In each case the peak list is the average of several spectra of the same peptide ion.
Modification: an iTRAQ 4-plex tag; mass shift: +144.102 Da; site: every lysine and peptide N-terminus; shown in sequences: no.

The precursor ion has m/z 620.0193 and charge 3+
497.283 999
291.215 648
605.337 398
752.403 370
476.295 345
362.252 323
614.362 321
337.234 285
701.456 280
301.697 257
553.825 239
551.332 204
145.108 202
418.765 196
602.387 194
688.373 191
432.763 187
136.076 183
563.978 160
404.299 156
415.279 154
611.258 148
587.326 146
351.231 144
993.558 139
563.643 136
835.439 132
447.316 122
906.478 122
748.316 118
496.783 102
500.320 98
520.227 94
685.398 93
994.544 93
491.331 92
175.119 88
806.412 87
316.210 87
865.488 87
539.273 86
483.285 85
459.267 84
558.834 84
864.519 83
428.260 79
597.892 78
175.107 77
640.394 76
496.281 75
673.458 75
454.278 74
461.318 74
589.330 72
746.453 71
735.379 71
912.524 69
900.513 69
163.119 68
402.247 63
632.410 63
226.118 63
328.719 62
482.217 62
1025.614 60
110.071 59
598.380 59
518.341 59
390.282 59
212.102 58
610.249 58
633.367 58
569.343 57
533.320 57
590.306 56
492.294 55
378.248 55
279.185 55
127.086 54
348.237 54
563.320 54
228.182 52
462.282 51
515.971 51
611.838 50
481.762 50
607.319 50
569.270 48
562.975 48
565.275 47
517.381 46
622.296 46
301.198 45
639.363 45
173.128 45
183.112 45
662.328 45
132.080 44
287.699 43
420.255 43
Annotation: 291.22 y1, 362.25 y2, 476.30 y3, 605.34 y4, 752.40 y5, 865.49 y6, 602.39 b3, 301.70 b3(2+), 701.46 b4, 351.23 b4(2+), 864.52 b5, 432.76 b5(2+), 993.56 b6, 497.28 b6(2+), 553.83 b7(2+), 459.27 y3-NH3, 587.33 y4-H2O, 735.38 y5-NH3, 673.46 a4, 136.08 Imm-Y, 145.11 intact tag
Sequence: KANVYEIFENAK - very high
PTMs: only the fixed ones; Calculated mass: 1857.0362 Da; Explained intensity: 45%; Cleavages seen: 9 of 11

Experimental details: This one is from Plasmodium falciparum. Fragmentation used: HCD.